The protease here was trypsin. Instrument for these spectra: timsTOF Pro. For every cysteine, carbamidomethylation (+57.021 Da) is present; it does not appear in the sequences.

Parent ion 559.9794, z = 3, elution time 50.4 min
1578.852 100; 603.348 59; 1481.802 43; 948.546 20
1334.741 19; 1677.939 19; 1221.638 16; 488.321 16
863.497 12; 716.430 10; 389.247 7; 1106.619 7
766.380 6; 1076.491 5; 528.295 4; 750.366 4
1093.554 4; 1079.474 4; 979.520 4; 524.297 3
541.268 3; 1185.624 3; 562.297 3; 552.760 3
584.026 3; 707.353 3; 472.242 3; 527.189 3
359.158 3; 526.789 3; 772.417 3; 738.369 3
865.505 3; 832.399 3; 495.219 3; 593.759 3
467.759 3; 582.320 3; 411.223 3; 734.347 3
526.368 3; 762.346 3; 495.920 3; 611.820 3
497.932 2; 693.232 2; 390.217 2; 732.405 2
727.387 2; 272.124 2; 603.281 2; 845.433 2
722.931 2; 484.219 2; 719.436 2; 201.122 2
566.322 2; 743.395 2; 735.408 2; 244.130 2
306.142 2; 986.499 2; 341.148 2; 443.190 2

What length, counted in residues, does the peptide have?
Number of residues: 14.

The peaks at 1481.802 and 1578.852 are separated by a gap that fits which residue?
Observed 97.050, residue mass 97.053, matched to proline (P).

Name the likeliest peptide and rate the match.
VPFLDKDFLDVTIR 99%

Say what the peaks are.
201.12 is internal VT | 244.13 is internal DK | 359.16 is internal DKD | 389.25 is y3 | 472.24 is internal LDKD | 488.32 is y4 | 603.35 is y5 | 716.43 is y6 | 732.41 is y12-H2O 2+ | 743.40 is b13-H2O 2+ | 863.50 is y7 | 1106.62 is y9 | 1221.64 is y10 | 1334.74 is y11 | 1481.80 is y12 | 1578.85 is y13

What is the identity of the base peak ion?
m/z 1578.852 corresponds to y13, i.e. the last 13 residues (PFLDKDFLDVTIR), charge 1+.

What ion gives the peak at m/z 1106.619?
At m/z 1106.619: y9, corresponding to the last 9 residues (KDFLDVTIR), charge 1+.